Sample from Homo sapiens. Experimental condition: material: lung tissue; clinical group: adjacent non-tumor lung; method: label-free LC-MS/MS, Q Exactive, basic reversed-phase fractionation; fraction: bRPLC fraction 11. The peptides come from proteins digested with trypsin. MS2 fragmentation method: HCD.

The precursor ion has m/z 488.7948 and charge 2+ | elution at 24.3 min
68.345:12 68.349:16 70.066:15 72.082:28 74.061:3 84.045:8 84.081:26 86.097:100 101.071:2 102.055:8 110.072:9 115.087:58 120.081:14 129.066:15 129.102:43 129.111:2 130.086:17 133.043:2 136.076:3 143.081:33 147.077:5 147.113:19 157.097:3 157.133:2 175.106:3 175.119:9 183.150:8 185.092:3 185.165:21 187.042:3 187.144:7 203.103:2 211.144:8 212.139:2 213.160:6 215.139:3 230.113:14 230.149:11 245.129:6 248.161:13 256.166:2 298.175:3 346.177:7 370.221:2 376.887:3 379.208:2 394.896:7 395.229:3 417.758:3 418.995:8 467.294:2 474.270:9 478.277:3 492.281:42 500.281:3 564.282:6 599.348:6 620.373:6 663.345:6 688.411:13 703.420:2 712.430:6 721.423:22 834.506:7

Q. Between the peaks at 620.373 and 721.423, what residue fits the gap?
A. A residue mass of 101.048, that of threonine (T), matches the observed gap of 101.050.

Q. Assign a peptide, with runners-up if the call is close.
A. (+43.01)-VITKPFTK (prob. 0.99)

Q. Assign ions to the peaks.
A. 147.113 y1, 248.161 y2, 395.229 y3, 492.281 y4, 620.373 y5, 721.423 y6, 834.506 y7, 417.758 y7 2+, 143.081 b1, 256.166 b2, 129.102 y1-H2O, 130.086 y1-NH3, 230.149 y2-H2O, 474.270 y4-H2O, 703.420 y6-H2O, 467.294 b4-H2O, 115.087 a1, 187.144 int IT-CO, 215.139 int IT, 245.129 int PF, 346.177 int PFT, 70.066 imm P, 72.082 imm V, 74.061 imm T, 84.081 imm K-NH3, 86.097 imm L/I, 120.081 imm F

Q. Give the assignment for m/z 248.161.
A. mz=248.161; ion=y2; description=the last 2 residues (TK), charge 1+